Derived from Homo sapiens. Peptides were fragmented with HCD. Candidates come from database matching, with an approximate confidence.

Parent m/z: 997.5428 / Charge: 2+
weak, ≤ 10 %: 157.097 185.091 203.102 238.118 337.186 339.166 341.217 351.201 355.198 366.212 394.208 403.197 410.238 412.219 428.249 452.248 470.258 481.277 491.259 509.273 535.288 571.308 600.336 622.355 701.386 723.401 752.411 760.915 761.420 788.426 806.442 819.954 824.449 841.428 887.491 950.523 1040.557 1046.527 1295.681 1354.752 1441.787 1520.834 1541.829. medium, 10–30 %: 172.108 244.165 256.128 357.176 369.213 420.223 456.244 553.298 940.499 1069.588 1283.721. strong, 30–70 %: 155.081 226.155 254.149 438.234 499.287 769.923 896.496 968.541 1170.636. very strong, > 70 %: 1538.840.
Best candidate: TTPGVPSALTTPGLTTPGTPK
Estimated probability: 99%
Close rivals: none
Modifications: none; Molecular formula: C88H148N22O30; Bond coverage: 13 of 20
Annotated peaks: 244.17 -> y2+, 499.29 -> y5+, 600.34 -> y6+, 701.39 -> y7+, 968.54 -> y10+, 1069.59 -> y11+, 1170.64 -> y12+, 1283.72 -> y13+, 1354.75 -> y14+, 1441.79 -> y15+, 1538.84 -> y16+, 769.92 -> y16++, 896.50 -> y19++, 203.10 -> b2+, 357.18 -> b4+, 456.24 -> b5+, 553.30 -> b6+, 824.45 -> b9+, 226.16 -> y2-H2O+, 481.28 -> y5-H2O+, 950.52 -> y10-H2O+, 1520.83 -> y16-H2O+, 760.92 -> y16-H2O++, 887.49 -> y19-H2O++, 185.09 -> b2-H2O+, 339.17 -> b4-H2O+, 438.23 -> b5-H2O+, 806.44 -> b9-H2O+, 428.25 -> a5+, 155.08 -> int PG, 157.10 -> int GV, 238.12 -> int TPG-H2O, 254.15 -> int PGV, 256.13 -> int TPG, 351.20 -> int PGVP, 355.20 -> int TPGV, 369.21 -> int PSAL, 470.26 -> int PSALT, 509.27 -> int PGVPSA, 571.31 -> int PSALTT, 761.42 -> y16-H2O++ iso1